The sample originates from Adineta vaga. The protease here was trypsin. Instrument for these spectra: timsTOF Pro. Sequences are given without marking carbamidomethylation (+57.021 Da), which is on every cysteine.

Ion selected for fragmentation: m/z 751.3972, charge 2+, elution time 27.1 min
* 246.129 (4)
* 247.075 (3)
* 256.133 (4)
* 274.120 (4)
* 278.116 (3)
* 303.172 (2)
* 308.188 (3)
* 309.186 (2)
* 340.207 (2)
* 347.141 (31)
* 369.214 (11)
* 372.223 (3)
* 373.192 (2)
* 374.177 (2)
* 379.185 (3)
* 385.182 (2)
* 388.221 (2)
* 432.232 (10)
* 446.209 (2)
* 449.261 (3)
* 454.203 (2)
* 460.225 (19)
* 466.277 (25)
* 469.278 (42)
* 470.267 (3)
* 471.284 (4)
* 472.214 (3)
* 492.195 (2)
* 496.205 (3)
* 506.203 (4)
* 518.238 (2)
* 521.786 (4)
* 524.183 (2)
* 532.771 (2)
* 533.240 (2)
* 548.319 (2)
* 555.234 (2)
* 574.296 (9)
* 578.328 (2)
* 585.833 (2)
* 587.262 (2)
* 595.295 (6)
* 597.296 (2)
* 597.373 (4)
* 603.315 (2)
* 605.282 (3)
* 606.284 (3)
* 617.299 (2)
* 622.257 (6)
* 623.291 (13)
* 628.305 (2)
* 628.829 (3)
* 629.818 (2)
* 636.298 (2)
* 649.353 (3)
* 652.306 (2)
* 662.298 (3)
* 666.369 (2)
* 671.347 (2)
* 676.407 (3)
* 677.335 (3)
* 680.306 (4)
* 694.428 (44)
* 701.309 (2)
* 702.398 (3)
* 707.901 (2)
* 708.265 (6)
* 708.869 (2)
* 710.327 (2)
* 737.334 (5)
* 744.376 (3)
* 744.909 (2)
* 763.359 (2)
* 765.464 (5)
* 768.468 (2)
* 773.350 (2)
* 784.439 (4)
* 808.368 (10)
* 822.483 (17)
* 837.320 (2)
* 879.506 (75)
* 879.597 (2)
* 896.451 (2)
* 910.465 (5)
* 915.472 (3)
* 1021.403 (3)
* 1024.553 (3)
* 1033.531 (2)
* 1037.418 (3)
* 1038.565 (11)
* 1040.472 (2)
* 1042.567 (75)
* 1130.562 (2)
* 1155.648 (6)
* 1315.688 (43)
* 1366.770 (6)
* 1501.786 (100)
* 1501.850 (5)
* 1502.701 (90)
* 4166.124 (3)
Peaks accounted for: y3 +PQK = 372.22 | y4 +P = 469.28 | y5 +K = 597.37 | y6 +P = 694.43 | y7 +A = 765.46 | y8 +G = 822.48 | y9 +G = 879.51 | y10 +Y = 1042.57 | y10++ = 521.79 | y11 +I = 1155.65 | y11++ = 578.33 | y12 +C = 1315.69 | b3 +SVC = 347.14 | b4 +I = 460.23 | b5 +Y = 623.29 | b6 +G = 680.31 | b7 +G = 737.33 | b8 +A = 808.37 | b10 +PK = 1033.53 | b11 +P = 1130.56 | b5-H2O = 605.28 | b6-H2O = 662.30 | a5 = 595.30 | prec = 1501.79 | internal CI-CO = 246.13 | internal CI = 274.12 | internal YGG = 278.12 | internal VCI = 373.19 | internal PKPPQ = 548.32
Top hit: SVCIYGGAPKPPQK [almost certain]
Mods: only the fixed ones; Molecular formula: C67H108N18O19S; Theoretical neutral mass: 1500.7759 Da; Bond coverage: 10 of 13; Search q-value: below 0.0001; Neutral mass: 1500.780 Da; Order not fixed by the main ion series: S1-V2, P12-K14